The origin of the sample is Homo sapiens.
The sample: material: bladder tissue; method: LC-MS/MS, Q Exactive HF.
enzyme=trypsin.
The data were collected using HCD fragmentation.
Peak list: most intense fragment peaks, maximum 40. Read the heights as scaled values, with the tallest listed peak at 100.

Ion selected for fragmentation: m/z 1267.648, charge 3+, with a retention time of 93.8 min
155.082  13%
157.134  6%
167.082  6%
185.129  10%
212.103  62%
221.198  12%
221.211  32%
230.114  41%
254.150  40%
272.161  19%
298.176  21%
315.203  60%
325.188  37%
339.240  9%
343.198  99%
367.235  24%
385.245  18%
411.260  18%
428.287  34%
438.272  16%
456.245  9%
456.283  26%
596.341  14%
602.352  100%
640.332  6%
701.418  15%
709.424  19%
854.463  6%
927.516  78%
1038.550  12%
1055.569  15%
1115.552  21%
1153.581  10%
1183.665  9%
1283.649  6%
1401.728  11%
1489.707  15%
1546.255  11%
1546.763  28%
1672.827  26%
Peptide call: ASAILPGVLGSETLSNEVFQESEEEKQPEVPSSLAK selected as M+1 [good, 90%]
Modified residues: none
Elemental formula: C165H267N41O61
Calculated mass: 3798.9051 Da
Cleavages seen: 10 of 35
From protein: Protein Niban 1 (NIBAN1, Q9BZQ8)
Protein positions: 601-636
Species: Homo sapiens
Observed mass: 3799.922 Da (M+1 peak)
Order taken from the database: A1-A3, P6-V8, G10-E25, P28-E29, P31-K36
Fragment matches:
  155.082 internal PG
  157.134 internal AI-28
  185.129 internal AI
  212.103 b3-18
  230.114 b3
  254.150 internal PGV
  272.161 internal SAI
  315.203 a4
  325.188 b4-18
  343.198 b4
  367.235 internal LPGV
  385.245 internal SAIL
  428.287 a5
  438.272 b5-18
  456.245 internal PSSLA
  456.283 b5
  602.352 y6
  701.418 y7
  709.424 b8
  927.516 y9
  1038.550 y10-17
  1055.569 y10
  1183.665 y11
  1489.707 y27(2+)
  1546.255 y28(2+)
  1546.763 y28(2+) isotope
  1672.827 y31(2+)